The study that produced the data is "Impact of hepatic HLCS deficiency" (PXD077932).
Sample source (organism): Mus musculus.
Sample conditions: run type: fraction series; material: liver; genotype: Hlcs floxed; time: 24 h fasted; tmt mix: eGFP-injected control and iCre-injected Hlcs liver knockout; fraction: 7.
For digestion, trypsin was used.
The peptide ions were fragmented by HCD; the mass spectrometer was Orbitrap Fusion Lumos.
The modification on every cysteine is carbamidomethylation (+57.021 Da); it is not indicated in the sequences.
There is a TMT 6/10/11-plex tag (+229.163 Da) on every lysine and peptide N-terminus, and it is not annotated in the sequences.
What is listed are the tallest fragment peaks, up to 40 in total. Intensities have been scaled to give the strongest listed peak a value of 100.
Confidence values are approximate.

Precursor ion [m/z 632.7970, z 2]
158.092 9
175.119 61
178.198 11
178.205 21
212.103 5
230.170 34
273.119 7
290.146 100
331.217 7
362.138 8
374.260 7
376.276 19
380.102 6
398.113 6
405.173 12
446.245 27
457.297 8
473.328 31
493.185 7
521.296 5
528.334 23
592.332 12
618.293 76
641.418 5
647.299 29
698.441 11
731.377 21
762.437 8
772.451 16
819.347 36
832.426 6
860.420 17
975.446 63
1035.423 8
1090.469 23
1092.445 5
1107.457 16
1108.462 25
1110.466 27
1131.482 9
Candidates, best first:
1. TDGDIEDDR - confident, 99%
Modified residues: only the fixed ones | Formula: C47[13C]4H82N13[15N]O23 | Calculated mass: 1263.5782 Da | Bond coverage: 7 of 8 | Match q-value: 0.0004 | Protein match: Acetyl-CoA carboxylase 1 (Acaca, Q5SWU9) | Location: 1294-1302
Assigned peaks: y1-NH3 = 158.092, y1 = 175.119, cleaved tag = 230.170, y2-NH3 = 273.119, y2 = 290.146, b1 = 331.217, y3 = 405.173, b2 = 446.245, b4 = 618.293, y5 = 647.299, b5 = 731.377, y7 = 819.347, a6 = 832.426, b6 = 860.420, b7 = 975.446, b8 = 1090.469